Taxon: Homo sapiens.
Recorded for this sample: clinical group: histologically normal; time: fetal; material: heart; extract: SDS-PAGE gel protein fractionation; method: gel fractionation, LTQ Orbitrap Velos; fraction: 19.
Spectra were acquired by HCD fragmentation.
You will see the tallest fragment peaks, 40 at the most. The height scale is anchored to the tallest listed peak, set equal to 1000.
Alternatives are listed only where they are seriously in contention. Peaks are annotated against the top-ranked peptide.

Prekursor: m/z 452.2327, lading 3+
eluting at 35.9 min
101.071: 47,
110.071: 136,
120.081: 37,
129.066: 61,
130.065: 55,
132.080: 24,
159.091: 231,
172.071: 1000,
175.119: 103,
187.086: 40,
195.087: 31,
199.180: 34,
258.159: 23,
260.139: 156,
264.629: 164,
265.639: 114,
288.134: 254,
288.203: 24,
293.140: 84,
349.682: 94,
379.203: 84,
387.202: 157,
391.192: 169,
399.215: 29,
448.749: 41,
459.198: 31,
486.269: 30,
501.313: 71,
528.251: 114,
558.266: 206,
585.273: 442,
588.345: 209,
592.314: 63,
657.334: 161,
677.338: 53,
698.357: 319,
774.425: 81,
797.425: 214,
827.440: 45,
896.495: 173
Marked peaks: 175.119 = y1 +R; 391.192 = y3 +SE; 528.251 = y4 +H; 264.629 = y4++; 585.273 = y5 +G; 293.140 = y5++; 698.357 = y6 +L; 349.682 = y6++; 797.425 = y7 +V; 399.215 = y7++; 896.495 = y8 +V; 448.749 = y8++; 592.314 = y10++ +TW; 172.071 = b2 +(carb)-GA; 459.198 = b4 +TW; 558.266 = b5 +V; 657.334 = b6 +V; 827.440 = b8 +LG; 195.087 = int(GH); 260.139 = int(TW-CO); 288.134 = int(TW); 387.202 = int(TWV); 486.269 = int(TWVV); 110.071 = imm. H; 159.091 = imm. W
Shortlist:
1. (carb)-GATWVVLGHSER	high
Modifications: carbamylation on the N-terminus | Backbone bonds with an ion: 8 of 11 | Source protein: Triosephosphate isomerase (TPI1, P60174) | Location: 88-99 | Taxon: Homo sapiens | Neutral mass: 1353.676 Da